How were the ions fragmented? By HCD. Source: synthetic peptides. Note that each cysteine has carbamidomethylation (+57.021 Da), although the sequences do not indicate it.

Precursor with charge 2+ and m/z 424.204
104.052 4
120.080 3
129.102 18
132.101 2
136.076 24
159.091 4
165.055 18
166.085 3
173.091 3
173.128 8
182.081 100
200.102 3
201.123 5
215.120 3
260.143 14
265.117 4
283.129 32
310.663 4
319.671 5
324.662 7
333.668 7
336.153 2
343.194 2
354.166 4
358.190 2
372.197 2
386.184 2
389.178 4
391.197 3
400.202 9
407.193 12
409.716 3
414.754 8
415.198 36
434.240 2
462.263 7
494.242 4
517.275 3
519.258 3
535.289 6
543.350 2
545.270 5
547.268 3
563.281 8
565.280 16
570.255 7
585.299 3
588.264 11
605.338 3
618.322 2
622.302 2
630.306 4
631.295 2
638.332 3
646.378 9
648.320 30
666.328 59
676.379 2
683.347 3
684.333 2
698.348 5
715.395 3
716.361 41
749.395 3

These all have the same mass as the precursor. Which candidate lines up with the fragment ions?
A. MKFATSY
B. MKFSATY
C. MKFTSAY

B, peptide MKFSATY. Per candidate, the matched b and y ions number 6 for A, 10 for B and 6 for C.

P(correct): 99%
Peak assignments: 182.081 y1 | 283.129 y2 | 354.166 y3 | 588.264 y5 | 716.361 y6 | 260.143 b2 | 494.242 b4 | 565.280 b5 | 666.328 b6 | 333.668 b6^2 | 265.117 y2-H2O | 336.153 y3-H2O | 570.255 y5-H2O | 698.348 y6-H2O | 547.268 b5-H2O | 648.320 b6-H2O | 324.662 b6-H2O^2 | 638.332 a6 | 415.198 p-H2O^2 | 173.091 int(AT) | 407.193 int(FSAT) | 434.240 int(KFSA) | 104.052 immonium M | 120.080 immonium F | 136.076 immonium Y